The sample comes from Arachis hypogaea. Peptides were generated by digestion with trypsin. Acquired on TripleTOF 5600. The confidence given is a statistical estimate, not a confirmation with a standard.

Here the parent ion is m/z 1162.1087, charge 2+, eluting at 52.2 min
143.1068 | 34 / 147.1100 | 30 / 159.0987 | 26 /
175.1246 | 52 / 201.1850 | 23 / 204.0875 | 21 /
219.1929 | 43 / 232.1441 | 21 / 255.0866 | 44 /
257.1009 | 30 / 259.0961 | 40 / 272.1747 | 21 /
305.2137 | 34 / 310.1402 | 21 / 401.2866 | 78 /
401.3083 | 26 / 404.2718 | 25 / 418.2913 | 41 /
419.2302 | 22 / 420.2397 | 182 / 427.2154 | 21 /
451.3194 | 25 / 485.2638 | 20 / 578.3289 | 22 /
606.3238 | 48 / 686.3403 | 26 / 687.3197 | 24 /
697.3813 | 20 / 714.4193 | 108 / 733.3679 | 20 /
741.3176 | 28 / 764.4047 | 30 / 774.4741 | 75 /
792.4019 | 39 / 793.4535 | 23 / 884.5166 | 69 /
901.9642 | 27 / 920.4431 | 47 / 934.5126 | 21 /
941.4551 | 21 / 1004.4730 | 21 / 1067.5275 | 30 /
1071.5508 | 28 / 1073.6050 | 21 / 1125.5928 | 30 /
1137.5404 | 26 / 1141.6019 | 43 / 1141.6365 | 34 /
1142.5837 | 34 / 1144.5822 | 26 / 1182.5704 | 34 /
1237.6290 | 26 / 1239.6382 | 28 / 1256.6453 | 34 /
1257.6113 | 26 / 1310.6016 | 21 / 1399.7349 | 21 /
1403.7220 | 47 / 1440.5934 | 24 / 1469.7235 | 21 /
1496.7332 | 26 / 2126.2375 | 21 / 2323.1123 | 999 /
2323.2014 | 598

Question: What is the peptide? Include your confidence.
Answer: [iTRAQ8plex]-DWWQFDQEGLPTDLIR
How sure: 99%

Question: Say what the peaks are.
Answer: intact tag (305.2137), y_3 (401.2866), b_1 (420.2397), a_2 (578.3289), b_2 (606.3238), y_6-NH3 (697.3813), y_6 (714.4193), a_3 (764.4047), b_3 (792.4019), y_8 (884.5166), b_4 (920.4431), b_5 (1067.5275), y_10 (1141.6365), b_6 (1182.5704), y_11-NH3 (1239.6382), y_11 (1256.6453), b_7 (1310.6016), y_12 (1403.7220)

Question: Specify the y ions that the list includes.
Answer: y3, y6, y8, y10, y11 and y12.

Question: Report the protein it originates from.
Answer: Lipoxygenase (Ahy_A03g011567, A0A445DR47), residues 637 to 652 (shared; other genes: 1).

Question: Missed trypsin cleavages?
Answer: Missed sites: 0.